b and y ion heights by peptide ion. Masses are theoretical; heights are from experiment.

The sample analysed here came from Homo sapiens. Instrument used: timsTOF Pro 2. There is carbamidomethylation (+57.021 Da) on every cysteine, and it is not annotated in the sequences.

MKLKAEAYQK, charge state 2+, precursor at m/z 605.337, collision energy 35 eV
260.143(384) b2;
275.171(826) y2;
373.227(922) b3;
438.235(999) y3;
501.322(192) b4;
509.272(903) y4;
572.359(749) b5;
638.314(788) y5;
709.352(864) y6;
772.439(749) b7;
837.446(211) y7;
935.502(230) b8;
950.531(423) y8;
1063.560(403) b9;
1078.625(423) y9

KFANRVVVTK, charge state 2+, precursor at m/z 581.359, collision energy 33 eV
248.160(131) y2;
617.352(513) b5;
701.467(999) y6;
886.547(145) y8;
914.557(657) b8;
1033.615(342) y9

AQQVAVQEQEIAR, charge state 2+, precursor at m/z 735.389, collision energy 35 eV
200.103(478) b2;
246.156(184) y2;
328.162(999) b3;
359.240(375) y3;
427.230(566) b4;
488.283(73) y4;
498.267(360) b5;
597.336(169) b6;
616.341(110) y5;
745.384(287) y6;
854.437(507) b8;
873.442(543) y7;
972.511(264) y8;
982.495(81) b9;
1043.548(521) y9;
1111.538(198) b10;
1142.616(426) y10;
1270.675(176) y11

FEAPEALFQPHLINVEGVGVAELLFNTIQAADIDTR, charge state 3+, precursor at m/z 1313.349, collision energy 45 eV
391.194(400) y3;
690.342(418) y6;
761.379(182) y7;
1217.612(799) y11;
1468.763(999) b27^2;
1525.305(182) b28^2

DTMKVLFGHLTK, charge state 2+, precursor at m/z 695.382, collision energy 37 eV
217.082(468) b2;
476.217(734) b4;
555.325(999) y5;
702.393(968) y6;
914.546(687) y8;
1173.681(421) y10

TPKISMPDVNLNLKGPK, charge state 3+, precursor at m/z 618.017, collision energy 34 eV
385.250(362) y7^2;
442.272(869) y8^2;
549.319(999) y10^2;
656.409(174) y6;
658.359(796) b6;
755.412(984) b7;
763.424(854) y14^2;
769.493(319) y7;
883.536(304) y8;
1097.631(159) y10

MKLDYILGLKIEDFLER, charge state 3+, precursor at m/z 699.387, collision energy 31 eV
260.143(419) b2;
304.162(258) y2;
373.227(279) b3;
488.254(741) b4;
525.285(623) y8^2;
564.314(236) y4;
610.338(258) y10^2;
644.888(279) b11^2;
666.880(817) y11^2;
679.341(236) y5;
764.401(118) b6;
804.953(290) y13^2;
808.384(269) y6;
840.457(107) b14^2;
862.467(999) y14^2;
919.009(419) y15^2;
921.468(634) y7;
934.507(129) b8;
983.056(344) y16^2;
1047.591(129) b9;
1049.563(483) y8;
1219.668(258) y10;
1332.752(107) y11

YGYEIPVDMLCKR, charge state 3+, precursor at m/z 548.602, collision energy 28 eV
221.092(230) b2;
354.188(582) y5^2;
463.245(338) y3;
509.762(999) y8^2;
513.198(316) b4;
566.304(295) y9^2;
576.329(554) y4;
707.369(266) y5;
822.396(158) y6;
822.403(273) b7;
921.464(194) y7;
1018.517(273) y8

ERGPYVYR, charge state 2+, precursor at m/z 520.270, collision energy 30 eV
286.151(162) b2;
338.182(486) y2;
437.251(904) y3;
603.289(999) b5;
697.367(621) y5;
702.357(742) b6;
754.388(540) y6

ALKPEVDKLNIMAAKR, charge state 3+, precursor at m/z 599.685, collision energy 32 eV
313.223(362) b3;
374.251(659) y3;
445.288(110) y4;
522.821(659) y9^2;
539.319(406) b5;
576.329(999) y5;
629.869(724) y11^2;
689.413(384) y6;
694.390(285) y12^2;
742.916(373) y13^2;
753.414(121) b7;
803.456(252) y7;
806.964(220) y14^2;
916.540(395) y8;
1044.635(714) y9;
1159.662(406) y10;
1258.730(252) y11

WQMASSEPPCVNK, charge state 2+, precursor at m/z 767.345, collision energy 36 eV
261.156(116) y2;
315.145(593) b2;
360.224(232) y3;
446.186(244) b3;
517.223(534) b4;
520.255(674) y4;
617.308(709) y5;
714.360(999) y6;
930.435(488) y8;
1017.467(128) y9;
1088.504(232) y10;
1219.545(267) y11;
1387.577(232) b12

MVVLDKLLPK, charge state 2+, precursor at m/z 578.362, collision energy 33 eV
231.116(999) b2;
244.166(604) y2;
330.185(302) b3;
357.250(627) y3;
443.269(116) b4;
470.334(395) y4;
558.296(651) b5;
598.429(697) y5;
713.456(593) y6;
799.475(267) b7;
826.540(627) y7;
912.559(534) b8;
925.608(732) y8;
1024.677(256) y9

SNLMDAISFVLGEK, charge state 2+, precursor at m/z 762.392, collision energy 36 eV
202.082(586) b2;
315.166(806) b3;
333.177(651) y3;
446.261(504) y4;
545.329(458) y5;
561.234(110) b5;
632.271(559) b6;
692.398(247) y6;
745.355(92) b7;
779.430(651) y7;
892.514(495) y8;
963.551(578) y9;
979.455(238) b9;
1078.578(495) y10;
1191.608(477) b11;
1209.618(999) y11;
1322.702(312) y12